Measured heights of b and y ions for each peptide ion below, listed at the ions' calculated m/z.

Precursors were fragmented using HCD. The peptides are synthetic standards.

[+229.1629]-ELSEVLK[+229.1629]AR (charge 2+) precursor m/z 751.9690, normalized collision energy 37
359.213=100 b1
1144.725=89 y8
1031.641=70 y7
688.371=59 b4
175.119=53 y1
787.440=51 b5
815.566=48 y5
472.297=38 b2
629.395=37 b7++
900.524=35 b6
944.609=25 y6
664.913=23 b8++
559.329=22 b3
716.498=21 y4
1257.782=17 b7
572.866=16 y8++
603.414=11 y3
246.156=10 y2
408.287=6 y5++
516.324=3 y7++

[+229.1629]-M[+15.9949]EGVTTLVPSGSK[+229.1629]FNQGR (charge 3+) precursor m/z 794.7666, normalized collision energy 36
1306.707=100 y10
653.857=74 y10++
864.433=17 b6
977.518=13 b7
662.338=11 b4
703.391=11 y11++
1405.775=11 y11
175.119=9 y1
763.386=9 b5
1209.654=9 y9
810.457=7 y13++
860.981=7 y14++
1076.586=7 b8
377.206=6 b1
563.270=6 b3
621.310=6 y5
759.933=6 y12++
939.026=6 y16++
1003.547=6 y17++
232.140=4 y2
360.199=4 y3
474.242=4 y4
506.248=4 b2
561.815=4 y8++
1122.622=4 y8
489.788=2 y6++
910.515=2 y15++
1065.600=2 y7
1104.590=2 b17++
1518.859=2 y12
1619.907=2 y13
1720.954=2 y14

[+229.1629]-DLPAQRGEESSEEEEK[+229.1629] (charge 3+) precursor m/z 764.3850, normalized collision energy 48
345.197=100 b1
458.281=43 b2
376.276=22 y1
626.371=15 b4
505.318=11 y2
555.334=9 b3
634.361=7 y3
754.430=6 b5
763.404=5 y4
455.769=2 b6++
548.801=2 b8++
613.322=2 b9++
764.876=2 b12++
829.397=2 b13++
892.446=2 y5
1066.510=2 y7
973.979=1 y15++
979.478=1 y6

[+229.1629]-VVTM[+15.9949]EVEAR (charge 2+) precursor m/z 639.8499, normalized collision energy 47
246.156=100 y2
175.119=70 y1
329.239=66 b1
428.307=34 b2
529.355=28 b3
474.267=25 y4
603.310=9 y5
375.199=6 y3
676.390=4 b4
805.433=4 b5

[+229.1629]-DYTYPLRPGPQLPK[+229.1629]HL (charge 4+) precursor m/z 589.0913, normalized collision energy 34
759.401=100 b11++
695.735=93 b14+++
362.239=57 y4++
723.471=54 y4
609.308=43 b3
269.161=39 y2
815.943=33 b12++
646.845=30 b9++
791.493=23 y12++
772.371=22 b4
608.374=21 y9++
345.197=14 b1
569.808=14 b7++
626.419=13 y3
508.260=12 b2
741.421=11 b15+++
418.781=7 y5++
527.998=7 y12+++
873.025=6 y13++
582.352=4 y13+++
132.102=3 y1
313.713=3 y3++
531.337=3 y7++
670.389=3 y15+++
836.556=3 y5
923.549=3 y14++
405.919=2 y9+++

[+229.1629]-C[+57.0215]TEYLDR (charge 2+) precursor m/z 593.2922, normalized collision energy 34
175.119=100 y1
1011.465=66 b6
620.291=41 b3
783.354=37 b4
566.293=21 y4
896.439=18 b5
390.201=13 b1
796.384=13 y6
491.249=8 b2
290.146=4 y2
403.230=3 y3
695.336=3 y5

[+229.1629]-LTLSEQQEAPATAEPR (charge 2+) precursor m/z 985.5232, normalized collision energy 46
272.172=100 y2
343.254=53 b1
175.119=50 y1
444.302=44 b2
557.386=21 b3
644.418=17 b4
773.461=15 b5
901.519=9 b6
812.426=8 y8
741.389=7 y7
472.251=4 y4
1029.578=4 b7
1158.620=3 b8
401.214=2 y3
573.299=2 y5
941.469=2 y9

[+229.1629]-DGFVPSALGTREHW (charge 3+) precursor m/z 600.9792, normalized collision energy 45
549.287=100 b3
402.219=46 b2
648.355=38 b4
345.197=15 b1
785.369=14 y6
342.156=11 y2
1056.522=7 y9
898.453=5 y7
205.097=4 y1
969.490=4 y8
1153.575=4 y10
832.440=3 b6
471.199=2 y3
728.347=2 y5
903.477=2 b7
627.300=1 y4
665.869=1 b11++

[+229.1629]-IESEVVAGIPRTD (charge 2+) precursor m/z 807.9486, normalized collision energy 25
741.430=100 b12++
488.246=86 y4
787.440=72 b5
1127.651=71 b9
343.254=66 b1
886.508=66 b6
472.297=65 b2
690.906=65 b11++
1143.600=65 y11
1272.643=64 y12
1014.567=48 b8
688.371=47 b4
927.526=40 y9
957.545=34 b7
559.329=30 b3

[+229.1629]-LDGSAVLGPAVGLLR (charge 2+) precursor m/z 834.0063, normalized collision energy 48
673.372=100 b5
175.119=81 y1
772.440=62 b6
458.281=61 b2
602.335=53 b4
343.254=36 b1
942.546=29 b8
1209.731=29 y13
885.524=22 b7
515.303=21 b3
782.488=14 y8
288.203=11 y2
401.287=9 y3
725.467=9 y7
895.572=9 y9
557.377=6 y5
994.641=6 y10
1065.678=4 y11
1110.636=4 b10
1324.758=4 y14
1152.710=3 y12
628.414=2 y6

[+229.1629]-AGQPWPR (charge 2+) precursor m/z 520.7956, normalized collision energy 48
486.287=100 b3
358.229=28 b2
272.172=22 y2
175.119=16 y1
301.207=13 b1
555.304=10 y4
583.340=4 b4
740.384=4 y6
769.419=1 b5

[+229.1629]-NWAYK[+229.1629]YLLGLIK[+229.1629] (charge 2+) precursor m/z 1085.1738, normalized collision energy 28
376.276=100 y1
659.465=61 y4
840.997=45 b10++
784.456=39 b9++
489.360=38 y2
772.549=35 y5
601.330=34 b3
1048.697=32 y7
344.213=29 b1
913.571=26 y11++
897.540=25 b11++
530.292=24 b2
885.633=23 y6
764.393=20 b4
699.403=19 b7++
755.945=18 b8++
602.444=17 y3
785.013=17 y9++
820.531=13 y10++
703.481=11 y8++
642.861=8 b6++